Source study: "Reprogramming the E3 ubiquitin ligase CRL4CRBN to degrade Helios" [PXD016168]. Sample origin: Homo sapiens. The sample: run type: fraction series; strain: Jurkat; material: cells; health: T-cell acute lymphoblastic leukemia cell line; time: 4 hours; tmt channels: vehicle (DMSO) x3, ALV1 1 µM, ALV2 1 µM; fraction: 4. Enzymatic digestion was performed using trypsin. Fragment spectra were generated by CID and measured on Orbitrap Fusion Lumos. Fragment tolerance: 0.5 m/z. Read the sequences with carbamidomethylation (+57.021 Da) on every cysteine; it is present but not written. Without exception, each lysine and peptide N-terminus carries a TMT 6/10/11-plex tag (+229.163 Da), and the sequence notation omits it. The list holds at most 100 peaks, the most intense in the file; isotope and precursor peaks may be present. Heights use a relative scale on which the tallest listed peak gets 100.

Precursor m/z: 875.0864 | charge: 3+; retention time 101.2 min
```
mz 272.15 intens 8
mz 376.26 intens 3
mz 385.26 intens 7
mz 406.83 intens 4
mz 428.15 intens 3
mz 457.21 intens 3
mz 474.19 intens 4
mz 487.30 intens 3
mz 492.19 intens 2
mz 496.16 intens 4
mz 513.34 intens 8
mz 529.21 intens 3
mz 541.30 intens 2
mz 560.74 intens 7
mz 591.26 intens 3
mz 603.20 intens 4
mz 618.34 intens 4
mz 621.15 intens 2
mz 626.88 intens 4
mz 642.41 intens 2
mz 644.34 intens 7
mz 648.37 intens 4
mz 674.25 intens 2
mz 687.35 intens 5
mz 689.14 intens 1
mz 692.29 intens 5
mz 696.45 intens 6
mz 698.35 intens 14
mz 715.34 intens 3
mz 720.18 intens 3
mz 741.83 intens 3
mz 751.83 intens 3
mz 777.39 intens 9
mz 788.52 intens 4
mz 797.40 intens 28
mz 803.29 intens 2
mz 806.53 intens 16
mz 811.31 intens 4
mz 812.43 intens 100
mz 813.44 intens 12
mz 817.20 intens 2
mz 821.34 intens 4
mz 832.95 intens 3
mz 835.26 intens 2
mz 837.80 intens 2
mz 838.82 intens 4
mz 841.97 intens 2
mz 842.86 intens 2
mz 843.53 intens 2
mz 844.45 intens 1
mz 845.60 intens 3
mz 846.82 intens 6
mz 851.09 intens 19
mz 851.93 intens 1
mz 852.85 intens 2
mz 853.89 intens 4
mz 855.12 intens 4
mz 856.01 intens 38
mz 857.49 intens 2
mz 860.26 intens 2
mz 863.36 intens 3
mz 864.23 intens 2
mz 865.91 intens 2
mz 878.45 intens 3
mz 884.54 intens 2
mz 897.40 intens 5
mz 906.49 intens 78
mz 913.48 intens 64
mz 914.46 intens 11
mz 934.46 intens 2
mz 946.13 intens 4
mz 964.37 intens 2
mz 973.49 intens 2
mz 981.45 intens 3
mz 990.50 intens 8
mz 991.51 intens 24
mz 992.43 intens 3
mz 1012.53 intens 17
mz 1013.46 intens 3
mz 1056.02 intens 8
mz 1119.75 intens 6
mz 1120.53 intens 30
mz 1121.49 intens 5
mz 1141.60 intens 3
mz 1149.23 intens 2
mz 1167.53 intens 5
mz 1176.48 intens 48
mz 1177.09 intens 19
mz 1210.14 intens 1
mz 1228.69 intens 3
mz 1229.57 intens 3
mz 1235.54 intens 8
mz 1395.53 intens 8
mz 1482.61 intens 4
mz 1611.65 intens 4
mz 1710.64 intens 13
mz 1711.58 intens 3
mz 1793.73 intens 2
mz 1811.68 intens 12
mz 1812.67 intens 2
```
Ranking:
* TTSEETLEDCSEVTPAMQIPR | 99%
Modified residues: only the fixed ones
Chemical formula: C105[13C]4H180N27[15N]O42S2
Calculated mass: 2622.2356 Da
Explained intensity: 77%
Bond coverage: 16 of 20
From protein: PR domain zinc finger protein 2 (PRDM2, Q13029)
Location: 325-345
Neutral mass: 2622.237 Da
Fragment ions: 272.15 y2; 385.26 y3; 513.34 y4; 644.34 y5; 715.34 y6; 812.43 y7; 406.83 y7^2; 913.48 y8; 457.21 y8^2; 1012.53 y9; 1141.60 y10; 1228.69 y11; 648.37 b4; 777.39 b5; 878.45 b6; 991.51 b7; 1120.53 b8; 1235.54 b9; 1395.53 b10; 1482.61 b11; 741.83 b11^2; 1611.65 b12; 806.53 b12^2; 1710.64 b13; 856.01 b13^2; 1811.68 b14; 906.49 b14^2; 990.50 b16^2; 1056.02 b17^2; 1176.48 b19^2; 973.49 b7-H2O; 797.40 b12-H2O^2; 846.82 b13-H2O^2; 897.40 b14-H2O^2; 981.45 b16-H2O^2; 1167.53 b19-H2O^2; 698.35 b10^2 or y6-NH3; 813.44 y7 isotope; 914.46 y8 isotope; 992.43 b7 isotope; 1013.46 y9 isotope; 1121.49 b8 isotope; 1711.58 b13 isotope; 1812.67 b14 isotope